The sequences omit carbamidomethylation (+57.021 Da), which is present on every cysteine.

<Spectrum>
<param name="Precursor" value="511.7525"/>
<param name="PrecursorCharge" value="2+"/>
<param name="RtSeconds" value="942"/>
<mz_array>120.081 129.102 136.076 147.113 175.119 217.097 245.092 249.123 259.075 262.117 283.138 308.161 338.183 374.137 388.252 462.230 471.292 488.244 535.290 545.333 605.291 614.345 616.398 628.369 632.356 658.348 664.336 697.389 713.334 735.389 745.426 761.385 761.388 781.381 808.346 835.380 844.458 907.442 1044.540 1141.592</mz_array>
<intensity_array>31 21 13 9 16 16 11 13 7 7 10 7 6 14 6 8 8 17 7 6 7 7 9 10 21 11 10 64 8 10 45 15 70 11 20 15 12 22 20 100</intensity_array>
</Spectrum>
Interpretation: FNPEM[Oxidation]LQK [90%]
Precursor mass error: +0.2 ppm
Matched intensity: 26%
Cleavages seen: 5 of 7
Protein match: Uncharacterized protein (CHLRE_03g171100v5, A0A2K3DX26)
Protein positions: 75-82
Species: Chlamydomonas reinhardtii
Fragment assignments:
| m/z | ion |
|---|---|
| 120.081 | imm. F |
| 129.102 | y1-H2O |
| 147.113 | y1 |
| 245.092 | b2-NH3 |
| 262.117 | b2 |
| 388.252 | y3 |
| 471.292 | y4-CH4SO |
| 535.290 | y4 |
| 664.336 | y5 |
| 697.389 | y6-CH4SO |
| 761.385 | y6 |

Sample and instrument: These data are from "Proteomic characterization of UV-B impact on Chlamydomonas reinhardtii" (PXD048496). Sample species: Chlamydomonas reinhardtii. The study examines how UV-B exposure changes the proteome of the green alga Chlamydomonas reinhardtii, with attention to photoprotection and light-harvesting complex proteins. Cells were exposed to UV-B or kept under a UV-B-blocking filter, both under dim white light, for 16 h, in three biological replicates each. Sample details: material: cells, membrane-enriched pellet; treatment: UV-B; time: 16 h; medium: High Salt Medium. enzyme=trypsin. Analysis was carried out on Q Exactive HF.